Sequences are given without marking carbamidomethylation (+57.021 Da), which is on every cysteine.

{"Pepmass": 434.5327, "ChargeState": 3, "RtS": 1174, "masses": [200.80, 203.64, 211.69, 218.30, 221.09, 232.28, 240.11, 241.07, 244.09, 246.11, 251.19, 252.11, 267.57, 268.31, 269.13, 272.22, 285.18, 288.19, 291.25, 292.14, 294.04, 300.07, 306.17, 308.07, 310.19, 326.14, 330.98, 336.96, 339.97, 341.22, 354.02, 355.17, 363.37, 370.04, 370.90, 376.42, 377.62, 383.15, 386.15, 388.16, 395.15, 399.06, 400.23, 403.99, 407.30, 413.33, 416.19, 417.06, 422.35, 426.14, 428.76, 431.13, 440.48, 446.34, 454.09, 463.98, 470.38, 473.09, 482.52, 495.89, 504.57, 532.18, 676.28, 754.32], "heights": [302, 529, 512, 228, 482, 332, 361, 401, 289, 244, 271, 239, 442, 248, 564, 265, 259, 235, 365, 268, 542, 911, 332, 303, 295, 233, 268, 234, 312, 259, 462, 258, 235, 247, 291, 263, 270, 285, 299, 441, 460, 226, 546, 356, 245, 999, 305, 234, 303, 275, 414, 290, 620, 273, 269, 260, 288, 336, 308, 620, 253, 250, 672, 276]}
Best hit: HM(ox)HGFGSHTFK (firm)
PTMs: oxidation on M2
Chemical formula: C58H80N18O15S
Calculated mass: 1300.5771 Da
Precursor error: -0.7 ppm
Matched intensity: 20%
Protein match: Vegetative catalase (katA, P26901)
Position in protein: 190-200
Protein's organism: Bacillus subtilis
Order not fixed by the main ion series: H1-M2, F10-K11
Fragment assignments: 211.69 b3^2, 240.11 b4^2, 285.18 b2, 294.04 y2, 310.19 y5^2, 339.97 y9^3, 395.15 y3, 428.76 parent-H2O^3, 454.09 b8^2, 504.57 b9^2, 532.18 y4, 676.28 y6

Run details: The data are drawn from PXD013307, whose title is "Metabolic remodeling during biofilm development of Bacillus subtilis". Sample species: Bacillus subtilis subsp. subtilis NCIB 3610 = ATCC 6051 = DSM 10. Sample conditions: strain: NCIB 3610; material: pellicle biofilm cells; time: 32 h. Digestion protease: trypsin. MS/MS fragmentation: HCD. Expect fragment mass errors of up to 0.5 m/z.